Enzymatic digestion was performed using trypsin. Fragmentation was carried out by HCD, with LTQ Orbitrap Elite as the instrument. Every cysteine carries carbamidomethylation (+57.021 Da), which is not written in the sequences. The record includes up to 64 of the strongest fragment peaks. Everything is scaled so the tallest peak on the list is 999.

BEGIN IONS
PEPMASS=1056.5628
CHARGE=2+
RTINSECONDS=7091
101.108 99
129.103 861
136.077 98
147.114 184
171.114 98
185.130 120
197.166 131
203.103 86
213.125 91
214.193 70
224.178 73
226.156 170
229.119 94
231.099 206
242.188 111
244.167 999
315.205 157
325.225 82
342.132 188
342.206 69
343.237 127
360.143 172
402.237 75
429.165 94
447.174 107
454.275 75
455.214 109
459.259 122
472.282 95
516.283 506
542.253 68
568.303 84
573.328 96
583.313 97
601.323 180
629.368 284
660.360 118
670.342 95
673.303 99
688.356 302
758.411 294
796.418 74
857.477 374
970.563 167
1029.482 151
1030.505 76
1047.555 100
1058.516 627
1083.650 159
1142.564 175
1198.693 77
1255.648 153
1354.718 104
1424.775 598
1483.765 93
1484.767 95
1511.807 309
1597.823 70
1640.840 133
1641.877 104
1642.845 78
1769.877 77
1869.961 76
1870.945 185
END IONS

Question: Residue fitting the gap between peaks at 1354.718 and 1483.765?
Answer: The gap equals 129.047 and corresponds to glutamate (E), which has a residue mass of 129.043.

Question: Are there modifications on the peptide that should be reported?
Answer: Modifications to report: none.

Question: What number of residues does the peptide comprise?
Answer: It contains 20 residues.

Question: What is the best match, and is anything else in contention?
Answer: KITEESPEDLIVEIGGSAPK
Probability: 99%
Could also be: none in contention

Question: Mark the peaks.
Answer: a1 at 101.108; y1-H2O at 129.103; y1 at 147.114; internal IG at 171.114; internal TE-CO at 203.103; a2 at 214.193; b2-H2O at 224.178; y2-H2O at 226.156; internal DL at 229.119; internal TE at 231.099; b2 at 242.188; y2 at 244.167; y3 at 315.205; b3-H2O at 325.225; internal PED at 342.132; internal DLI at 342.206; b3 at 343.237; internal TEE at 360.143; y4 at 402.237; internal SPED at 429.165; internal TEES at 447.174; internal PEDL at 455.214; y5 at 459.259; b4 at 472.282; y6 at 516.283; internal PEDLI at 568.303; a5 at 573.328; b5-H2O at 583.313; b5 at 601.323; y7 at 629.368; a6 at 660.360; b6-H2O at 670.342; b6 at 688.356; y8 at 758.411; y9 at 857.477; y10 at 970.563; b9 at 1029.482; precursor-H2O++ at 1047.555; y11 at 1083.650; b10 at 1142.564; b11 at 1255.648; b12 at 1354.718; y14 at 1424.775; b13 at 1483.765; b13 M+1 at 1484.767; y15 at 1511.807; y16 at 1640.840; y18 at 1870.945

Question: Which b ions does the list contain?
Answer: b2, b3, b4, b5, b6, b9, b10, b11, b12 and b13.

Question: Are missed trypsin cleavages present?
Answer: 1 missed, following K1.